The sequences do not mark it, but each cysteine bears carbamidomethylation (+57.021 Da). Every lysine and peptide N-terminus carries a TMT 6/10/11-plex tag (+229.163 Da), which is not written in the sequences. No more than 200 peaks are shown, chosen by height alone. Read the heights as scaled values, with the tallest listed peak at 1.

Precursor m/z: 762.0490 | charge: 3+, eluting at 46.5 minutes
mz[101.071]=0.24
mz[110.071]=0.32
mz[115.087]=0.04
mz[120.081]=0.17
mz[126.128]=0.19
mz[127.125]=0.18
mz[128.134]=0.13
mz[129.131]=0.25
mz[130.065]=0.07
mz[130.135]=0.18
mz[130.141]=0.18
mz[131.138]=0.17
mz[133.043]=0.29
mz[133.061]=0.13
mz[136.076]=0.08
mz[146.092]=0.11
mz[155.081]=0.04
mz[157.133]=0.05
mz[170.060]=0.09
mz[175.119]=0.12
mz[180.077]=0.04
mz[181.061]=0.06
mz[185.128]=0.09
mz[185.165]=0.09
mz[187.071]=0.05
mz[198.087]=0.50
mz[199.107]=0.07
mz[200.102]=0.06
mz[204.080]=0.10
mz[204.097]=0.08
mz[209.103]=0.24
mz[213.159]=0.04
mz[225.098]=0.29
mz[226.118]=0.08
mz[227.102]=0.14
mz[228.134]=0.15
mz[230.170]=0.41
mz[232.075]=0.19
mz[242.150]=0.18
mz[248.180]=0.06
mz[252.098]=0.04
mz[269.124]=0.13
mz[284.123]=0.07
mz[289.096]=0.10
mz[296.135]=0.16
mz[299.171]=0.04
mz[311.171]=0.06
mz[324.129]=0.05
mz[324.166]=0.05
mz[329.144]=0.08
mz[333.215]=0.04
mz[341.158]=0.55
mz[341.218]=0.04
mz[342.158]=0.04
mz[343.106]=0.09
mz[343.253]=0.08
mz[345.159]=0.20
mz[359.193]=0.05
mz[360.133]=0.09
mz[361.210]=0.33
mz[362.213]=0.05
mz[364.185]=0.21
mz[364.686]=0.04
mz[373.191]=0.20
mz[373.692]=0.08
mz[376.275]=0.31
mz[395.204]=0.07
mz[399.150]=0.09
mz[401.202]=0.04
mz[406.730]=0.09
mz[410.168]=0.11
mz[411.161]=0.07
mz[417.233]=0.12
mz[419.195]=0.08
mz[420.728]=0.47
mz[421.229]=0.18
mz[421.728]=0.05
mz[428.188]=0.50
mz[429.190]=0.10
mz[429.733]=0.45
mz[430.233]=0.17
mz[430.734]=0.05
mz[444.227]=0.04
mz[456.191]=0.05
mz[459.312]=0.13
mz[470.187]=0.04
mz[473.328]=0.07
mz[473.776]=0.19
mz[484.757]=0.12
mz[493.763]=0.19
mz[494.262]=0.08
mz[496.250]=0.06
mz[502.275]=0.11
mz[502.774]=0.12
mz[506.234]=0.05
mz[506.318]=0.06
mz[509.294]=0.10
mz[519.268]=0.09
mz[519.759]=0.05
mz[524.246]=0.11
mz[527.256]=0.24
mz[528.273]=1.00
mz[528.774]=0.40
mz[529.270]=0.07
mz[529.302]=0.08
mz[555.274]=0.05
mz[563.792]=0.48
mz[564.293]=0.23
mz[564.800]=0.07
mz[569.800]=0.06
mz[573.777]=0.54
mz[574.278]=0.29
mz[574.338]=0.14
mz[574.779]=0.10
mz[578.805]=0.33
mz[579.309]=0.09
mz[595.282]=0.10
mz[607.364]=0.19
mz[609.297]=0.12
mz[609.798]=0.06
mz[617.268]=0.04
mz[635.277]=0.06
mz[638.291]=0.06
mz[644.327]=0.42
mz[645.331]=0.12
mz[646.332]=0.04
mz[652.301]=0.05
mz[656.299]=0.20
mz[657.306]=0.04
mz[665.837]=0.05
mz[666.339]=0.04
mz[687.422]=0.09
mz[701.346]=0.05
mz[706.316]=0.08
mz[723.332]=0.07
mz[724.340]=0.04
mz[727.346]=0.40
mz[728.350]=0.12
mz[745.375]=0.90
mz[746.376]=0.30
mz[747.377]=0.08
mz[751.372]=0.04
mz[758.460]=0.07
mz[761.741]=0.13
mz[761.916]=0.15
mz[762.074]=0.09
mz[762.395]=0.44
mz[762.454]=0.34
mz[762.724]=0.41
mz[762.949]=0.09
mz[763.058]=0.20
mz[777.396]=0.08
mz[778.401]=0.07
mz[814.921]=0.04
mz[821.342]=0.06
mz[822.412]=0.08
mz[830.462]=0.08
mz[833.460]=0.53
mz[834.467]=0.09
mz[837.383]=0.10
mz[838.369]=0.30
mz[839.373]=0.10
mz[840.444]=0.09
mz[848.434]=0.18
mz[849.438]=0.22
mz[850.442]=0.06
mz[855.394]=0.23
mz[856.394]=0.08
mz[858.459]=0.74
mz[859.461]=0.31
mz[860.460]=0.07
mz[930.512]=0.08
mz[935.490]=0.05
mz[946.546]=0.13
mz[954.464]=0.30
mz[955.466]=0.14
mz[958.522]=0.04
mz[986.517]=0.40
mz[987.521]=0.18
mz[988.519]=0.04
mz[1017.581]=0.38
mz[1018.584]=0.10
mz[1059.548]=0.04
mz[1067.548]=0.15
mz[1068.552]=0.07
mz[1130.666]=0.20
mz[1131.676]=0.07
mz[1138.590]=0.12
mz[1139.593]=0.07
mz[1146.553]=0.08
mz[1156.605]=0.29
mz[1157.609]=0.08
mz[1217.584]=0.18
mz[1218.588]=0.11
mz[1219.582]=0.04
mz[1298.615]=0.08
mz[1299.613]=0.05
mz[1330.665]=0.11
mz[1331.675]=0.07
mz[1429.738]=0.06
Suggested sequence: MPADTLQCALVQAEVSHAN
ID confidence: firm, 99%
Mods: only the fixed ones | Precursor mass error: +2.7 ppm | Share of listed intensity explained: 41% | Cleavage: one end was not made by the enzyme | Stretches of unproven order: P2-A3, Q12-A13
Ions assigned:
y1	133.061
y2	204.097
y3	341.158
y4	428.188
y5	527.256
y6	656.299
y8	855.394
y9	954.464
y10	1067.548
y11	1138.590
y11²⁺	569.800
y12	1298.615
b1	361.210
b3	529.302
b4	644.327
b5	745.375
b6	858.459
b7	986.517
b8	1146.553
b9	1217.584
b10	1330.665
b11	1429.738
y2-NH3	187.071
y3-NH3	324.129
y4-NH3	411.161
y6-H2O	638.291
y8-H2O	837.383
y8-NH3	838.369
y8-H2O²⁺	419.195
b6-H2O	840.444
a1	333.215
a6	830.462
a7	958.522
int. PAD	284.123
int. SHA	296.135
int. VQA	299.171
int. VSH	324.166
int. QAE	329.144
int. LVQ	341.218
int. CAL	345.159
int. QCA	360.133
int. VSHA	395.204
int. ADTL	401.202
int. CALV	444.227
immonium Q	101.071
immonium H	110.071
immonium C(cam)	133.043
tag ion	230.170
tag reporter	126.128
tag reporter	127.125
tag reporter	128.134
tag reporter	129.131
tag reporter	130.135
tag reporter	130.141
tag reporter	131.138
y3 M+1	342.158
b1 M+1	362.213
y4 M+1	429.190
b4 M+1	645.331
b4 M+2	646.332
y6 M+1	657.306
b5 M+1	746.376
b5 M+2	747.377
y8-NH3 M+1	839.373
y8 M+1	856.394
b6 M+1	859.461
b6 M+2	860.460
y9 M+1	955.466
b7 M+1	987.521
b7 M+2	988.519
y10 M+1	1068.552
y11 M+1	1139.593
b9 M+1	1218.588
b9 M+2	1219.582
y12 M+1	1299.613
b10 M+1	1331.675

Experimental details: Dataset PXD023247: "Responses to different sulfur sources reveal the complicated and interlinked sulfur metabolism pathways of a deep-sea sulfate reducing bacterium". Sampled organism(s): Oceanidesulfovibrio marinus. Recorded for this sample: run type: fraction series; strain: CS1; material: cells. Cleavage enzyme: trypsin. These are HCD spectra acquired on Q Exactive Plus.